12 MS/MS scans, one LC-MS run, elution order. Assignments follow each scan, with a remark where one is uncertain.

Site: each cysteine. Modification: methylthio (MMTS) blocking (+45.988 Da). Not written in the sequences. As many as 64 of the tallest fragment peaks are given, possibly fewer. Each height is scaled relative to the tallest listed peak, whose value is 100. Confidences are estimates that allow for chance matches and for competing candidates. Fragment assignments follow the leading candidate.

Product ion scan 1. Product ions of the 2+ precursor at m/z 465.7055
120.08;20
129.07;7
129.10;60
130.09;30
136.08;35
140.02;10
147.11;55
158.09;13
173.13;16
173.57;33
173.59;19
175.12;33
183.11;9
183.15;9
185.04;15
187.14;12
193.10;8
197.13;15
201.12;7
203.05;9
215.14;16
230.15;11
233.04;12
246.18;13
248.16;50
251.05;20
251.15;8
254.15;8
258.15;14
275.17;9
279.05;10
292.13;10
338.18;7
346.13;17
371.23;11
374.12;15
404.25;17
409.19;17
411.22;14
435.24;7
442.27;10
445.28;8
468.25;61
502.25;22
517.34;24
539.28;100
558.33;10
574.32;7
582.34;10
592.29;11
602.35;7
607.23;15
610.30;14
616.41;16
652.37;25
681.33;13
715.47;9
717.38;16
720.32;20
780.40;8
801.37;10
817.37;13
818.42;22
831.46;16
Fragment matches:
* 539.28 = y5
* 468.25 = y4
* 129.10 = y1-H2O
* 147.11 = y1
* 248.16 = y2
* 136.08 = immonium Y
* 130.09 = y1-NH3
* 652.37 = y6
* 251.05 = a2
* 374.12 = b3-H2O
* 411.22 = y3
* 230.15 = y2-H2O
* 292.13 = internal AGY
* 279.05 = b2
* 801.37 = y7
Peptide matches:
* ECIAGYTK [0.99]
Error: -2.4 ppm | Backbone bonds with an ion: 7 of 7 | Measured neutral mass: 929.396 Da

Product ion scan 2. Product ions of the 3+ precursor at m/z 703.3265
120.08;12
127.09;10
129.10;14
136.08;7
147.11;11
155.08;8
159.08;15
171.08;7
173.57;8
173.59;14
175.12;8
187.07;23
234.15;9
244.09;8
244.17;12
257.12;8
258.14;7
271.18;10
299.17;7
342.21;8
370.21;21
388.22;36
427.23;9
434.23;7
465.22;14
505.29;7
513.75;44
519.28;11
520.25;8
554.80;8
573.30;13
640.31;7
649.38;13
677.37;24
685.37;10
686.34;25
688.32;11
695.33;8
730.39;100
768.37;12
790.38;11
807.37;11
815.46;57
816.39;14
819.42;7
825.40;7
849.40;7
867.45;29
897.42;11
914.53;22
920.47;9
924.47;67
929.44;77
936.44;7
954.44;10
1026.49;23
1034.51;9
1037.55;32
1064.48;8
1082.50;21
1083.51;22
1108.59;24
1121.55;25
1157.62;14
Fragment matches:
* 513.75 = b9++
* 1026.49 = b9
* 1083.51 = y9 M+1
* 1082.50 = y9
* 129.10 = y1-H2O
* 120.08 = immonium F
* 147.11 = y1
* 954.44 = y8
* 520.25 = y4
* 1064.48 = y9-H2O
* 258.14 = y2-NH3
Peptide matches:
* MM[Oxidation]PHANKVTQTFGENMQK [0.35]
* M[Oxidation]MPHANKVTQTFGENMQK [0.25]
* something else [0.40]
Measured neutral mass: 2106.958 Da

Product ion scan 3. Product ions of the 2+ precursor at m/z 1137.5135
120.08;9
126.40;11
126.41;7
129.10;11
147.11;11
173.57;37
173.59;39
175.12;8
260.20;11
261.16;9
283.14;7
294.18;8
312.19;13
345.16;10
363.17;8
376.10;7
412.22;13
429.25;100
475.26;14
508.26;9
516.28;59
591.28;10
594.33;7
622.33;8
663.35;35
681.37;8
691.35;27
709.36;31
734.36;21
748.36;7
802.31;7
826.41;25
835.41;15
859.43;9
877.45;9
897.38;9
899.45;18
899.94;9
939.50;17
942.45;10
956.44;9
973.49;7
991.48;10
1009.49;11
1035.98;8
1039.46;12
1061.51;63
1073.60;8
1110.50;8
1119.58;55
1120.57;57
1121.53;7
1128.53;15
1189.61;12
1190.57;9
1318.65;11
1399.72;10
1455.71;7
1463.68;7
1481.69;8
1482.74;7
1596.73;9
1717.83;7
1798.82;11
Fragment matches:
* 1061.51 = y9
* 734.36 = y6
* 1128.53 = precursor-H2O++
* 835.41 = y7
* 1189.61 = y10
* 129.10 = y1-H2O
* 147.11 = y1
* 260.20 = y2
* 1318.65 = y11
* 1798.82 = y15
* 345.16 = b4-H2O
* 591.28 = b6
* 508.26 = y4
* 956.44 = y16++
* 120.08 = immonium F
* 1596.73 = y13
* 1481.69 = y12
* 363.17 = b4
* 1463.68 = y12-H2O
* 376.10 = internal PEC
Peptide matches:
* GFTGIDSDYEKPETPECVLK [0.99]
Error: -4.7 ppm | Backbone bonds with an ion: 13 of 19 | Measured neutral mass: 2273.012 Da

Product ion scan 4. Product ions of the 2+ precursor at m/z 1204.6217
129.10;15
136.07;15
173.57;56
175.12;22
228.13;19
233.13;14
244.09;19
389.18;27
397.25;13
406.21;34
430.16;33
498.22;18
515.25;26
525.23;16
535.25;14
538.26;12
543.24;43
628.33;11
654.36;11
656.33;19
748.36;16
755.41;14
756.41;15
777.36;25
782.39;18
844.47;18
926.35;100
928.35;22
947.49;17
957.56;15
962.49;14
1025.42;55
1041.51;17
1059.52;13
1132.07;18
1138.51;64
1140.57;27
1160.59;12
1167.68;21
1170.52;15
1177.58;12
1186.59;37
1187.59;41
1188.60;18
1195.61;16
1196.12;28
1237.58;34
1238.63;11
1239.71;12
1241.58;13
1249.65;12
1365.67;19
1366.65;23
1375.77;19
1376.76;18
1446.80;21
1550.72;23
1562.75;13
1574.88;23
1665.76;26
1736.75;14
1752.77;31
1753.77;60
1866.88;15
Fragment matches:
* 1196.12 = precursor-NH3++
* 1574.88 = y15
* 1167.68 = y10
* 1446.80 = y13
* 1375.77 = y12
* 228.13 = b2
* 844.47 = y16++
* 1041.51 = y20++
* 1195.61 = precursor-H2O++
* 1170.52 = b12
* 129.10 = y1-H2O
* 962.49 = y18++
* 755.41 = y6
* 397.25 = y3
* 1241.58 = b13
* 654.36 = y5
Peptide matches:
* INVASCSLGAAHASVILTQEHLK [0.99]
Error: -2.6 ppm | Backbone bonds with an ion: 12 of 22 | Measured neutral mass: 2407.229 Da

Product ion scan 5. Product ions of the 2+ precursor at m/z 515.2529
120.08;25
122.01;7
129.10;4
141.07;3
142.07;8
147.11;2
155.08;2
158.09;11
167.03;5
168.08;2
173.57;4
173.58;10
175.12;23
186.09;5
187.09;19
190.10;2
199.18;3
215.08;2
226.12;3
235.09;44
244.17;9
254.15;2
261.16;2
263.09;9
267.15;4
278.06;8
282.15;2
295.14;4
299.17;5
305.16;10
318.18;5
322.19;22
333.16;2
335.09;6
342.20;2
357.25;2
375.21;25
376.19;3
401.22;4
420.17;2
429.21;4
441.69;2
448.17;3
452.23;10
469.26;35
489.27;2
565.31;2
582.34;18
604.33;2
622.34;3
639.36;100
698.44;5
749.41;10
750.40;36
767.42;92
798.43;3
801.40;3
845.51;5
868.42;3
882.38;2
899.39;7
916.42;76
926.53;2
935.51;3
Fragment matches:
* 639.36 = y5
* 767.42 = y6
* 916.42 = y7
* 235.09 = a2
* 750.40 = y6-NH3
* 469.26 = y3
* 120.08 = immonium F
* 175.12 = y1
* 322.19 = y2
* 582.34 = y4
* 158.09 = y1-NH3
* 305.16 = y2-NH3
* 452.23 = y3-NH3
* 263.09 = b2
* 278.06 = internal CQ
* 899.39 = y7-NH3
* 335.09 = internal CQG
* 186.09 = internal QG
* 299.17 = internal QGL
* 318.18 = internal GLF
* 295.14 = internal FF
* 267.15 = internal FF-CO
* 448.17 = b4
* 622.34 = y5-NH3
* 565.31 = y4-NH3
* 420.17 = a4
* 261.16 = internal LF
Peptide matches:
* LCQGLFFR [0.99]
Error: -2.3 ppm | Backbone bonds with an ion: 7 of 7 | Measured neutral mass: 1028.491 Da

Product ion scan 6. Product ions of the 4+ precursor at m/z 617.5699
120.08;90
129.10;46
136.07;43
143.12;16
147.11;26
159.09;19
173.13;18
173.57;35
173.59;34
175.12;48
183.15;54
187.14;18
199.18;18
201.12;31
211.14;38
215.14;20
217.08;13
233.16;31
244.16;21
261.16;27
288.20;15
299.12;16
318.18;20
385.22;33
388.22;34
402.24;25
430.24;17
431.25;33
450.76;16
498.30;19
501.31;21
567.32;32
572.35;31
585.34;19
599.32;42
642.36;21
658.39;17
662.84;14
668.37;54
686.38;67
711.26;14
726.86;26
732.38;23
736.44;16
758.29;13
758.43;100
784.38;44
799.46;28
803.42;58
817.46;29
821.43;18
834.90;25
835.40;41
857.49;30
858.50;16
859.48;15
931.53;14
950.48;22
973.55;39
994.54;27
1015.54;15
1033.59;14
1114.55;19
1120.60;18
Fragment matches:
* 758.43 = y6
* 686.38 = b6
* 668.37 = b6-H2O
* 175.12 = y1
* 784.38 = y13++
* 835.40 = y14++ M+1
* 385.22 = b3
* 567.32 = b5-H2O
* 572.35 = y5
* 857.49 = y7
* 799.46 = b7
* 994.54 = y8
* 726.86 = y12++
* 402.24 = y3
* 834.90 = y14++
* 501.31 = y4
* 159.09 = immonium W
* 498.30 = b4
* 585.34 = b5
* 450.76 = b8++
* 1015.54 = b9
Peptide matches:
* RLDLSTLTDEEAEHVWAVVQR [0.99]
Error: +0.1 ppm | Backbone bonds with an ion: 14 of 20 | Measured neutral mass: 2466.250 Da

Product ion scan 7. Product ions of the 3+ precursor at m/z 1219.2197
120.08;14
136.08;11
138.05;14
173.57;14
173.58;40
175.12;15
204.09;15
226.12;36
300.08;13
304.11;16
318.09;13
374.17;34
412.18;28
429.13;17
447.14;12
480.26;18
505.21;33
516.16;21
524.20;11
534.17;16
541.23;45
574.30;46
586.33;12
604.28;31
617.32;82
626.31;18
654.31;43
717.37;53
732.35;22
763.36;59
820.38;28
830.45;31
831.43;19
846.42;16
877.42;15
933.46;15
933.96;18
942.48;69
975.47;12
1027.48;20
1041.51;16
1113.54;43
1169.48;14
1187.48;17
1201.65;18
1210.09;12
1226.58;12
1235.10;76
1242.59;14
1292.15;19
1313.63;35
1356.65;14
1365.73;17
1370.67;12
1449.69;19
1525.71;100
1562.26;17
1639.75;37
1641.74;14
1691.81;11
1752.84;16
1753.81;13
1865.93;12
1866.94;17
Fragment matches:
* 1525.71 = y14
* 617.32 = y5
* 1235.10 = y22++
* 942.48 = y8
* 763.36 = y14++
* 717.37 = internal PFEMVL
* 541.23 = internal PQGEE
* 1113.54 = y10
* 654.31 = internal PQGEEI
* 1639.75 = y15
* 226.12 = internal PQ
* 1313.63 = y12
* 374.17 = internal PFE
* 505.21 = internal PFEM
* 604.28 = internal PFEMV
* 412.18 = internal PQGE
* 820.38 = y15++
* 732.35 = y6
* 516.16 = b5-H2O
* 933.96 = y17++ M+1
* 480.26 = y4
* 1187.48 = b11
* 429.13 = b4-H2O
* 1866.94 = y17 M+1
* 304.11 = internal SES
* 1752.84 = y16
* 534.17 = b5
* 175.12 = y1
* 933.46 = y17++
* 1242.59 = y11
* 120.08 = immonium F
* 300.08 = b3-H2O
* 318.09 = b3
* 447.14 = b4
* 1226.58 = y22-NH3++
* 1865.93 = y17
Peptide matches:
* DDSESPQGEEIPFEMVLLNPDAEGNPLDHFSAR [0.99]
Error: -1.3 ppm | Backbone bonds with an ion: 16 of 32 | Measured neutral mass: 3654.637 Da

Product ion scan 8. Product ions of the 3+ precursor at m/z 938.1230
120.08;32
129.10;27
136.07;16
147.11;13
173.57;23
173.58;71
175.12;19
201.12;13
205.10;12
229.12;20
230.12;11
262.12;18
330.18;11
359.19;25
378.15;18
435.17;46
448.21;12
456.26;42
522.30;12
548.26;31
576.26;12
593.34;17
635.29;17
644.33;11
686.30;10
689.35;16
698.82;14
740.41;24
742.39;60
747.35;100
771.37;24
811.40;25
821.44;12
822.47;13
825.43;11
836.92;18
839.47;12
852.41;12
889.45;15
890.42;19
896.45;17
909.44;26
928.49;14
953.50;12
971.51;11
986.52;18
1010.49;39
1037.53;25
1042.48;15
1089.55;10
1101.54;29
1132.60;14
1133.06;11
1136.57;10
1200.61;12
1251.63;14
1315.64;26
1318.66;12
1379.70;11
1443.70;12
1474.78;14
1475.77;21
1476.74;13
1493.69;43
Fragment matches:
* 747.35 = y15++
* 435.17 = b4
* 1493.69 = y15
* 456.26 = y4
* 120.08 = immonium F
* 548.26 = b5
* 811.40 = y16++
* 771.37 = y7
* 175.12 = y1
* 262.12 = internal FGG
* 378.15 = b3
* 896.45 = y18++
* 635.29 = b6
* 1042.48 = y10
* 698.82 = y14++
* 1133.06 = y22++
* 1089.55 = y21++
Peptide matches:
* [Acetyl]-MFGGLSSWLGLKPPEGAAAEGEEPPSR [0.90]
Error: -2.3 ppm | Backbone bonds with an ion: 12 of 26 | Measured neutral mass: 2811.347 Da

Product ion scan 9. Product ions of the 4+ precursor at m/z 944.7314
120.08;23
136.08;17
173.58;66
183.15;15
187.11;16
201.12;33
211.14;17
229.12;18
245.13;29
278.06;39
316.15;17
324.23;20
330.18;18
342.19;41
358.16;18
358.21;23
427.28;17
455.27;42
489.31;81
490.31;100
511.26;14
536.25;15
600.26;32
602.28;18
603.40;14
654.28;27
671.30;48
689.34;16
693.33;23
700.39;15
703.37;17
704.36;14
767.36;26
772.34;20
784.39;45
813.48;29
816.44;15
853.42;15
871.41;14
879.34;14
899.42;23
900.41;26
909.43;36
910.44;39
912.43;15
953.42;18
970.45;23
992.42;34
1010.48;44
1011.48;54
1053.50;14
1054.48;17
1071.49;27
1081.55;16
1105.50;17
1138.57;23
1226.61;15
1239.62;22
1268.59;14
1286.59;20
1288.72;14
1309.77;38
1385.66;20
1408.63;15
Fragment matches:
* 1138.57 = y10
* 1239.62 = y11
* 772.34 = y6
* 316.15 = b3
* 187.11 = b2
* 1081.55 = y9
* 871.41 = y7
Peptide matches:
* SVEIQNALGSDIIMQLDHVVSSTVTGPLVEEAMHR [0.60]
* something else [0.40]
Measured neutral mass: 3774.896 Da

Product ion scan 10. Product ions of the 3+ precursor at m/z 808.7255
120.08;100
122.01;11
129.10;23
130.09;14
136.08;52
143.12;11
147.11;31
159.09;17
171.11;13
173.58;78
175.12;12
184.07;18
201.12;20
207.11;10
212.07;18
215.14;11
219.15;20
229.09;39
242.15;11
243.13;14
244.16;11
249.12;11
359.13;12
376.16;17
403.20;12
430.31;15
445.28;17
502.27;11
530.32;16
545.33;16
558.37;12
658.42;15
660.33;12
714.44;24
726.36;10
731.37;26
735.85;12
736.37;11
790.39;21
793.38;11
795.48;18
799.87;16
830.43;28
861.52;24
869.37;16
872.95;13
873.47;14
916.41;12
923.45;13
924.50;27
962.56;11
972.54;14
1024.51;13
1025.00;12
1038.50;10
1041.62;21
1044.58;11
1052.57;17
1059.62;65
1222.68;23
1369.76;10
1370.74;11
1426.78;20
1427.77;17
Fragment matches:
* 120.08 = immonium F
* 1059.62 = y10
* 136.08 = immonium Y
* 147.11 = y1
* 861.52 = y8
* 714.44 = y7
* 129.10 = y1-H2O
* 1041.62 = y10-H2O
* 219.15 = a2
* 445.28 = y4
* 530.32 = y10++
* 869.37 = b8
* 130.09 = y1-NH3
* 558.37 = y5
* 502.27 = internal PTFGV
* 962.56 = y9
Peptide matches:
* FVYEGSADFSCLPTFGVIVAQK [0.90]
Error: +0.2 ppm | Backbone bonds with an ion: 8 of 21 | Measured neutral mass: 2423.155 Da
Probably co-isolated: NNFSDTGNFGFGIQEHIDLGIK, 3+, precursor 808.39. Ions: b2 229.09, b3 376.16, y4 430.31, y5 545.33, y6 658.42, y7 795.48, y11 1222.68, y12 1369.76

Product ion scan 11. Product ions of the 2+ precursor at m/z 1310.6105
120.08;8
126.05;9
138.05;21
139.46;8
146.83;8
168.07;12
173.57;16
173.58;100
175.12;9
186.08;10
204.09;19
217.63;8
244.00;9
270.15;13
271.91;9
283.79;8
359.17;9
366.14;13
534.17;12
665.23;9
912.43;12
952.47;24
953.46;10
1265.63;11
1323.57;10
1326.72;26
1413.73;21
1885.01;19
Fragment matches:
* 1326.72 = y13
* 1413.73 = y14
* 1885.01 = y18
* 270.15 = b3
* 534.17 = b5
* 175.12 = y1
* 120.08 = immonium F
Peptide matches:
* [Acetyl]-AGVCDMAPNFLSPSEDQALGLALGR [0.90]
Error: -2.5 ppm | Backbone bonds with an ion: 6 of 24 | Measured neutral mass: 2619.206 Da

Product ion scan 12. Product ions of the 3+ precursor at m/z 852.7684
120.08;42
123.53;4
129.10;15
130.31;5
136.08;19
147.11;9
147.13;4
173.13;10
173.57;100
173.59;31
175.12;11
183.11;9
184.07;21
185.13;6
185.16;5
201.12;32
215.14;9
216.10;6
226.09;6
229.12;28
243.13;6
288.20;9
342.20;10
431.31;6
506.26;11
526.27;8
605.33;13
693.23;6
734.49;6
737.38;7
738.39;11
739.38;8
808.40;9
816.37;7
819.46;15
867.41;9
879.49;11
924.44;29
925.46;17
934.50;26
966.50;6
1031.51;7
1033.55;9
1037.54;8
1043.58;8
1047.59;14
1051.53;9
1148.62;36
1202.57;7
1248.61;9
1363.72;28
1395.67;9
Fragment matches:
* 120.08 = immonium F
* 924.44 = y8
* 136.08 = immonium Y
* 738.39 = y6
* 175.12 = y1
* 342.20 = internal DIL
* 288.20 = y2
* 867.41 = y7
* 1395.67 = y12-NH3
* 1037.54 = y9
* 1031.51 = b10
Peptide matches:
* GLPYAATIEDILDFLGEFSTDIR [0.90]
Error: +1.5 ppm | Backbone bonds with an ion: 7 of 22 | Measured neutral mass: 2555.283 Da

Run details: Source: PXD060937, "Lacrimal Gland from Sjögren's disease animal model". The material is from Mus musculus. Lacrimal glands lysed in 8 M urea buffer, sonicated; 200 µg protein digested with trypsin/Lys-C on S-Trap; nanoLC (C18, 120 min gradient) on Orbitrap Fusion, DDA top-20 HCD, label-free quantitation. Conditions of this sample: material: lacrimal gland; strain: BALB/c; health: healthy control; time: 38 weeks of age; extract: urea lysate, S-Trap tryptic digest. Peptides were generated by digestion with trypsin. Instrument used: Orbitrap Fusion ETD. Fragmentation used: HCD.